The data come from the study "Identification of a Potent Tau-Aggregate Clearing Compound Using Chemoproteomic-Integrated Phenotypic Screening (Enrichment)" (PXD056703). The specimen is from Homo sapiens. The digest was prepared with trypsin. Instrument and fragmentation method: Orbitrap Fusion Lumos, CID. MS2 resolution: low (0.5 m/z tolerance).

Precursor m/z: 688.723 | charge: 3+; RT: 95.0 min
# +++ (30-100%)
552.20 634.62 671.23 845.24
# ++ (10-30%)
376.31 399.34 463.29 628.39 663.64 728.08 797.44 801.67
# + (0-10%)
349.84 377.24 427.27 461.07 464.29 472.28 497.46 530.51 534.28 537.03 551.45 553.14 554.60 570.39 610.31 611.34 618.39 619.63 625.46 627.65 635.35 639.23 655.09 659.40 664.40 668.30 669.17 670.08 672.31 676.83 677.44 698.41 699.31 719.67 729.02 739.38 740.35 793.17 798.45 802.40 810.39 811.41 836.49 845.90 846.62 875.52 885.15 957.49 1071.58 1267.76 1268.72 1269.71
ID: K(tmt)NPEVPVNFAEFSK(tmt) (90%); or (tmt)-KNPEVPVNFAEFSK(tmt) (5%)
PTMs: a TMT 6/10/11-plex tag on K1 and a TMT 6/10/11-plex tag on K14
Formula: C90[13C]8H152N20[15N]2O26
Theoretical neutral mass: 2063.1457 Da
Share of listed intensity explained: 48%
Backbone bonds with an ion: 10 of 13
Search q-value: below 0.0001
Protein: High mobility group protein B3 (HMGB3, O15347)
Location: 30-43
Species: Homo sapiens
Residues the ladder does not order: K1-N2, P3-E4, P6-V7
Identified fragments (top candidate): 376.31 -> y1 | 463.29 -> y2 | 610.31 -> y3 | 739.38 -> y4 | 810.39 -> y5 | 957.49 -> y6 | 1071.58 -> y7 | 1267.76 -> y9 | 634.62 -> y9++ | 472.28 -> b2 | 698.41 -> b4 | 349.84 -> b4++ | 797.44 -> b5 | 399.34 -> b5++ | 497.46 -> b7++ | 663.64 -> b10++ | 728.08 -> b11++ | 801.67 -> b12++ | 845.24 -> b13++ | 377.24 -> y1 isotope | 464.29 -> y2 isotope | 611.34 -> y3 isotope | 740.35 -> y4 isotope | 798.45 -> b5 isotope | 811.41 -> y5 isotope